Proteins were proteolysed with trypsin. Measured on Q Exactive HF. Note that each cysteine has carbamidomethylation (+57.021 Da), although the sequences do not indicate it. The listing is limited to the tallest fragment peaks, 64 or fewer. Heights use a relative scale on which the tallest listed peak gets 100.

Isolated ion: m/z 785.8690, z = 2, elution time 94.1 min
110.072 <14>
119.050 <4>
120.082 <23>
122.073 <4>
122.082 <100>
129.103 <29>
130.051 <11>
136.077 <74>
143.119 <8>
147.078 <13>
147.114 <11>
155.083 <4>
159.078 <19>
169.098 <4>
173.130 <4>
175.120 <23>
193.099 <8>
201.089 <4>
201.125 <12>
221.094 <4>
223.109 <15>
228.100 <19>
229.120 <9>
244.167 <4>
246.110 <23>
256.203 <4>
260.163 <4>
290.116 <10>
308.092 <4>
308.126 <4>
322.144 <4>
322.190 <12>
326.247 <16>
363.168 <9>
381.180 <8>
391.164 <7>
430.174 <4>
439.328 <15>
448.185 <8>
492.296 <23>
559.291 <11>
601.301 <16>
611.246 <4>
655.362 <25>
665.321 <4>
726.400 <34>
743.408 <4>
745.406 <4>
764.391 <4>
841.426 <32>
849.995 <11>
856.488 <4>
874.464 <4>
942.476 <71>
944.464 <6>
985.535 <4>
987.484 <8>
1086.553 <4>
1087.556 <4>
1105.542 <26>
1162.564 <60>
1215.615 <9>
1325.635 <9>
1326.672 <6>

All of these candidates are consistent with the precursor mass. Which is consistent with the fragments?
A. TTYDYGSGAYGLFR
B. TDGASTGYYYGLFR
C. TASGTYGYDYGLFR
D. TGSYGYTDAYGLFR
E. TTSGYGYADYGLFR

Best fit: D
Number of matched b and y ions: 5 for A, 4 for B, 4 for C, 12 for D and 5 for E.

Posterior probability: 0.99
Explained peaks:
y(1): 175.120
y(2): 322.190
y(4): 492.296
y(5): 655.362
y(6): 726.400
y(7): 841.426
y(8): 942.476
y(9): 1105.542
y(10): 1162.564
y(11): 1325.635
b(2): 159.078
b(3): 246.110
b(3)-H2O: 228.100
b(4)-H2O: 391.164
b(5)-H2O: 448.185
b(6)-H2O: 611.246
YG-CO internal: 193.099
YG internal: 221.094
GSY-H2O internal: 290.116
GSY internal: 308.126
GYT internal: 322.144
immonium F: 120.082
immonium Y: 136.077